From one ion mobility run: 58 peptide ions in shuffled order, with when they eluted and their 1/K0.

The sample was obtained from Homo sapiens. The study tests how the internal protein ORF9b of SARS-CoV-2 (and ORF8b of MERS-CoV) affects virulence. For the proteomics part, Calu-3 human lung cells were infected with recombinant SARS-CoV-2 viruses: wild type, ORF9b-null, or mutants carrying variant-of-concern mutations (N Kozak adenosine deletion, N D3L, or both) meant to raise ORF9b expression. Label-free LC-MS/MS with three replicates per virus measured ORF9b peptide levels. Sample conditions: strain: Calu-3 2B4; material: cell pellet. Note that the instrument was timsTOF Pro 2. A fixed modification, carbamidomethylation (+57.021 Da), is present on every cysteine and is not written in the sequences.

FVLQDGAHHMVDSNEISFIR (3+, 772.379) RT 39.6 min; 1/K0 = 0.992
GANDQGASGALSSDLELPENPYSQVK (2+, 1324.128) RT 42.6 min; 1/K0 = 1.344
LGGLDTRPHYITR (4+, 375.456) RT 21.8 min; 1/K0 = 0.742
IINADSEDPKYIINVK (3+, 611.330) RT 33.9 min; 1/K0 = 0.913
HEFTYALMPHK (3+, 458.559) RT 24.9 min; 1/K0 = 0.778
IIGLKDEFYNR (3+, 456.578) RT 31.7 min; 1/K0 = 0.790
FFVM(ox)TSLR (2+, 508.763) RT 33.7 min; 1/K0 = 0.888
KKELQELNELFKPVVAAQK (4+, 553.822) RT 36.3 min; 1/K0 = 0.939
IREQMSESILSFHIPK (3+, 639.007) RT 38.5 min; 1/K0 = 0.953
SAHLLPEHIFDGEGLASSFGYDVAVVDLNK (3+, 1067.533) RT 50.5 min; 1/K0 = 1.292
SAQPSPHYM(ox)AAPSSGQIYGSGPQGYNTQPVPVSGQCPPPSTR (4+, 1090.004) RT 33.1 min; 1/K0 = 1.158
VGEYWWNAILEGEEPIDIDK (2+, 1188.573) RT 54.6 min; 1/K0 = 1.308
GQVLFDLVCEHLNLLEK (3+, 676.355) RT 51.0 min; 1/K0 = 0.910
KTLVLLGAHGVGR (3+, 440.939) RT 22.2 min; 1/K0 = 0.819
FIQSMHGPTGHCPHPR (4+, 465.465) RT 13.3 min; 1/K0 = 0.767
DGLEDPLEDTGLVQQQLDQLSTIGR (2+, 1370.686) RT 54.5 min; 1/K0 = 1.380
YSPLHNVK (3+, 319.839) RT 11.9 min; 1/K0 = 0.712
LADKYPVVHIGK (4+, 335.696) RT 22.7 min; 1/K0 = 0.732
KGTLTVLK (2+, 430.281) RT 13.1 min; 1/K0 = 0.806
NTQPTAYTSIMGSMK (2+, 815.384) RT 35.9 min; 1/K0 = 1.073
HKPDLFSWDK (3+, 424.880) RT 26.5 min; 1/K0 = 0.727
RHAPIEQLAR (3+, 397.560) RT 11.9 min; 1/K0 = 0.748
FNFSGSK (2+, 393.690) RT 16.9 min; 1/K0 = 0.761
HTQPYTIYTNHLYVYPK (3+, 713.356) RT 32.6 min; 1/K0 = 0.994
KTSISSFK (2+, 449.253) RT 9.1 min; 1/K0 = 0.808
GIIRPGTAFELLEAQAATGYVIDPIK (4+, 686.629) RT 51.8 min; 1/K0 = 0.974
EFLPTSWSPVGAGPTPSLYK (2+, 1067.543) RT 47.9 min; 1/K0 = 1.217
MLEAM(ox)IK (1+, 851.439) RT 45.4 min; 1/K0 = 1.140
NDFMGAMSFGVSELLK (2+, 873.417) RT 53.2 min; 1/K0 = 1.119
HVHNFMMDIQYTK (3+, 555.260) RT 29.4 min; 1/K0 = 0.853
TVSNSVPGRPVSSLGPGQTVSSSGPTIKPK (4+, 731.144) RT 27.6 min; 1/K0 = 1.007
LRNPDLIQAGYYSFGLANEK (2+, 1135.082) RT 42.2 min; 1/K0 = 1.292
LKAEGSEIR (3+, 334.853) RT 10.1 min; 1/K0 = 0.724
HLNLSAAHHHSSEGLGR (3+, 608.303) RT 10.9 min; 1/K0 = 0.849
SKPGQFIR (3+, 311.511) RT 10.7 min; 1/K0 = 0.694
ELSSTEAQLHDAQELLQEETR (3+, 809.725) RT 41.8 min; 1/K0 = 0.966
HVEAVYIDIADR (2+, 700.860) RT 31.8 min; 1/K0 = 1.004
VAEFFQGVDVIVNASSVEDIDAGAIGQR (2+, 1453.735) RT 53.1 min; 1/K0 = 1.458
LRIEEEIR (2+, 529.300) RT 21.7 min; 1/K0 = 0.886
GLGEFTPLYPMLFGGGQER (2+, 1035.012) RT 53.1 min; 1/K0 = 1.193
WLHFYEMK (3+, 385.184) RT 34.7 min; 1/K0 = 0.744
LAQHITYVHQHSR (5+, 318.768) RT 9.7 min; 1/K0 = 0.692
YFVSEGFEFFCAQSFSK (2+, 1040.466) RT 50.4 min; 1/K0 = 1.169
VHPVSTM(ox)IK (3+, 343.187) RT 11.3 min; 1/K0 = 0.744
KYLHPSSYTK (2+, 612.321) RT 8.9 min; 1/K0 = 0.908
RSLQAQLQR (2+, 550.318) RT 12.7 min; 1/K0 = 0.884
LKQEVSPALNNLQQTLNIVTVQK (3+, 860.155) RT 44.7 min; 1/K0 = 1.028
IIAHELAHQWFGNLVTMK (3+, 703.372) RT 42.1 min; 1/K0 = 0.922
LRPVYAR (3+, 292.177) RT 11.5 min; 1/K0 = 0.681
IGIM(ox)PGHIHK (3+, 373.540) RT 13.2 min; 1/K0 = 0.701
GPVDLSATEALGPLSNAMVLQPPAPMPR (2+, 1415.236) RT 52.8 min; 1/K0 = 1.404
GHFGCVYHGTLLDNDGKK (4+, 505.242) RT 21.5 min; 1/K0 = 0.794
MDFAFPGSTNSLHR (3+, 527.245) RT 36.0 min; 1/K0 = 0.881
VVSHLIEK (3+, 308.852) RT 12.4 min; 1/K0 = 0.719
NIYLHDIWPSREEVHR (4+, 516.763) RT 31.4 min; 1/K0 = 0.782
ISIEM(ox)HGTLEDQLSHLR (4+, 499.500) RT 35.7 min; 1/K0 = 0.821
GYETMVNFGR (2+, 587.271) RT 33.1 min; 1/K0 = 0.906
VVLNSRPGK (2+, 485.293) RT 9.8 min; 1/K0 = 0.825